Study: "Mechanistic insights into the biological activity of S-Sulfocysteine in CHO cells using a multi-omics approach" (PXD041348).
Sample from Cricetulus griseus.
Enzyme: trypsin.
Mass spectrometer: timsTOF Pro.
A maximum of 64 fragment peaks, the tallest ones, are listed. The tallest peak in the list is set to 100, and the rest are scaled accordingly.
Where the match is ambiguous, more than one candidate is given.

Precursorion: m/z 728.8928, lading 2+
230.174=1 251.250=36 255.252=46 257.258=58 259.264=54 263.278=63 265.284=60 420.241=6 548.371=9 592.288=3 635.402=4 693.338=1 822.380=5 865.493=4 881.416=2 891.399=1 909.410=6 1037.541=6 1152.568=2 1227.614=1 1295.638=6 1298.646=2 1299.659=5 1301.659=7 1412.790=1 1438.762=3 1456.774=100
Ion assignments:
ion	m/z
y2	548.371
y3	635.402
y5	865.493
y7	1037.541
b1	420.241
b3	592.288
b4	693.338
b5	822.380
b6	909.410
b6-H2O	891.399
a6	881.416
precursor	1456.774
Best hit: [TMTpro]-N[Deamidated]GDTESPK[TMTpro]
Confidence: strong, 85%
Modifications: a TMTpro tag on the N-terminus, deamidation on N1 and a TMTpro tag on K8 | Molecular formula: C49[13C]14H103N11[15N]4O23 | Calculated monoisotopic mass: 1455.7702 Da | Cleavages seen: 5 of 7 | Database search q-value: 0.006 | Residues the ladder does not order: G2-D3, P7-K8